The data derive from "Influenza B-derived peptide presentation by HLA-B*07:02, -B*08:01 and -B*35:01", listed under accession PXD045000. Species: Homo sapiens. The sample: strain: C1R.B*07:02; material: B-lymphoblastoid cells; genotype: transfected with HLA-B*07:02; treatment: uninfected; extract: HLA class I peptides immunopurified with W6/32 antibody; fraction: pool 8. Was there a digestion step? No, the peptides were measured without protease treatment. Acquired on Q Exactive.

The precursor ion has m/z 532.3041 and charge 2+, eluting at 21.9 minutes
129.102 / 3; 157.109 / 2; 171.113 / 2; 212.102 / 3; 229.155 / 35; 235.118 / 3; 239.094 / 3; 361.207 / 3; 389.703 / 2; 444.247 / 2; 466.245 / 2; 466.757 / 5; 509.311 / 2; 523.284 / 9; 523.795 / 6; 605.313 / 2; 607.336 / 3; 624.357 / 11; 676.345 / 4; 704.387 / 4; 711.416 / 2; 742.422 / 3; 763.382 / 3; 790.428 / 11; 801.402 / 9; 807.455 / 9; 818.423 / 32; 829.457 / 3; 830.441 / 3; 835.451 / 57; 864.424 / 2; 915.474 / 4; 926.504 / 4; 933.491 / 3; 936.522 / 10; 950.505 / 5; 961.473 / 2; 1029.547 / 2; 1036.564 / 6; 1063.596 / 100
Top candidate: RPGAKNPNPL (90%)
Elemental formula: C46H78N16O13 | Monoisotopic mass: 1062.5934 Da | Mass error: +0.2 ppm | Intensity explained: 72% | Cleavages seen: 4 of 9 | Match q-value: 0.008 | From protein: Ankyrin repeat and EF-hand domain-containing protein 1 (ANKEF1, Q9NU02) | Position in protein: 315-324 | Organism: Homo sapiens | Neutral mass: 1062.594 Da
Peaks accounted for: {"internal NP": 212.102, "y2+": 229.155, "b7++": 361.207, "b9++": 466.757, "prec-NH3++": 523.795, "b6-NH3+": 607.336, "b6+": 624.357, "b7-NH3+": 704.387, "a8+": 807.455, "b8-NH3+": 818.423, "b8+": 835.451, "b9-NH3+": 915.474, "prec+": 1063.596}